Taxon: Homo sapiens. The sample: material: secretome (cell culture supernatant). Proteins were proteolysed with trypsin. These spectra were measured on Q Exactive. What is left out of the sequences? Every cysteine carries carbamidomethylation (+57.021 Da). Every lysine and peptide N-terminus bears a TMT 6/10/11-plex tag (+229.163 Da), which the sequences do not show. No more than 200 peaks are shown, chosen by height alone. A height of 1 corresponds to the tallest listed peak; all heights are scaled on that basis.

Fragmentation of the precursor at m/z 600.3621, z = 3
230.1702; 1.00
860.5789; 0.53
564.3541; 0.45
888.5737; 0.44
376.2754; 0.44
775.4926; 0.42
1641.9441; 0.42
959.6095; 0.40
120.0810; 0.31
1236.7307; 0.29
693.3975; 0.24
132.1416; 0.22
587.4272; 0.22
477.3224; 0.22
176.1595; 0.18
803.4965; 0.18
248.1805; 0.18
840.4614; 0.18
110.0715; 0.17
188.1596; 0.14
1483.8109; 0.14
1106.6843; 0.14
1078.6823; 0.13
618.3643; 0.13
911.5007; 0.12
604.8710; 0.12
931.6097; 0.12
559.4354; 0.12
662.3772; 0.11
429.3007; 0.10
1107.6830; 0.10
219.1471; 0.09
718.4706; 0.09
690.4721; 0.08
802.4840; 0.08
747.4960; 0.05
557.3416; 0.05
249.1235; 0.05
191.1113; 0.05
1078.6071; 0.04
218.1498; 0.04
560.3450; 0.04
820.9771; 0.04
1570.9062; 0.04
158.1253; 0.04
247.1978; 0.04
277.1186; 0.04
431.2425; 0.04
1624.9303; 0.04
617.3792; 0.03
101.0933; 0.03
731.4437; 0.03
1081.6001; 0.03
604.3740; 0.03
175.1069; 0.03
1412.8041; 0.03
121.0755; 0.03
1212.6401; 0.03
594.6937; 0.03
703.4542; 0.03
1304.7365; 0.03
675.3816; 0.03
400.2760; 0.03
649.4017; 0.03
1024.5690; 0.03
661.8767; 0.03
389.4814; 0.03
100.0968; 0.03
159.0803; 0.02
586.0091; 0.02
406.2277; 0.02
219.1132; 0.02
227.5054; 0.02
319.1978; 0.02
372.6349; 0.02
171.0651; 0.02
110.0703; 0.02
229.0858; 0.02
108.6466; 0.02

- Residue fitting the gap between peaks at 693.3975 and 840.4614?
  The gap amounts to 147.0639; the matching residue is phenylalanine (F) at residue mass 147.0684.

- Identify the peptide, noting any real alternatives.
  * KMGLAFESTK (prob. 0.99)

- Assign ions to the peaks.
  y1 376.2754 | y2 477.3224 | y3 564.3541 | y4 693.3975 | y5 840.4614 | y6 911.5007 | y8 1081.6001 | y9 1212.6401 | b1 587.4272 | b2 718.4706 | b3 775.4926 | b4 888.5737 | b5 959.6095 | b6 1106.6843 | b7^2 618.3643 | b8^2 661.8767 | y4-H2O 675.3816 | b8-H2O 1304.7365 | a1 559.4354 | a2 690.4721 | a3 747.4960 | a4 860.5789 | a5 931.6097 | a6 1078.6823 | internal AF 219.1132 | internal FE-CO 249.1235 | internal FE 277.1186 | imm. F 120.0810 | intact tag 230.1702 | b6 13C 1107.6830